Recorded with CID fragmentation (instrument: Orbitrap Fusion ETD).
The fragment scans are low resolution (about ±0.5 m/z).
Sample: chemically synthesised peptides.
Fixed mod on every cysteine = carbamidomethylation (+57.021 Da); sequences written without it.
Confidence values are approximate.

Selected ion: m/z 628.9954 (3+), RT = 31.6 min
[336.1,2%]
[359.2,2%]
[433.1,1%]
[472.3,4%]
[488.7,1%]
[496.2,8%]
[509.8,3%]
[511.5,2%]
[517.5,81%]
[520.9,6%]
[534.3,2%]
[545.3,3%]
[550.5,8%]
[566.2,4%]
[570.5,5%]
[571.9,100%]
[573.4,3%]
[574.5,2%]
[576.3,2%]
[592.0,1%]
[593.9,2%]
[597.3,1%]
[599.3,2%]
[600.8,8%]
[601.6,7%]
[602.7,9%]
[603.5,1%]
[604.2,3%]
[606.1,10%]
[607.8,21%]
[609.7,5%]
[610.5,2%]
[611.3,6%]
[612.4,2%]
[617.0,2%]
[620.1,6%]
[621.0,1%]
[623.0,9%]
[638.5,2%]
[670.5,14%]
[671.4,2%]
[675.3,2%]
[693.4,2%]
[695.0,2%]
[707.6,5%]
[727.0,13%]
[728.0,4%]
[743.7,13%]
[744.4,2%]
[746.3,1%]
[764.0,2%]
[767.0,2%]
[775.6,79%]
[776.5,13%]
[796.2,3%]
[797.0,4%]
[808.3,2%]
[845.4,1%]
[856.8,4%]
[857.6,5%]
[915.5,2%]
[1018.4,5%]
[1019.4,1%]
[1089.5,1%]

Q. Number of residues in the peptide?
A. It contains 16 residues.

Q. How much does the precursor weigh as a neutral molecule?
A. Neutral mass: 1883.964 Da; formula: (m/z − 1.00728) × 3.

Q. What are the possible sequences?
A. {"GDYPLEAVRM(ox)QHLIAR": 0.99}

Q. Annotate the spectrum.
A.
b3	336.1
y4	472.3
y13+++	517.5
y8++	520.9
y9++	570.5
y14+++	571.9
y10++	606.1
parent-H2O+++	623.0
y11++	670.5
b12++	707.6
y12++	727.0
y13++	775.6

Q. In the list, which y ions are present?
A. y4, y8, y9, y10, y11, y12, y13 and y14.

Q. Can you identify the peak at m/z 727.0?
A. m/z 727.0 = y12++; the last 12 residues (LEAVRMQHLIAR), charge 2+.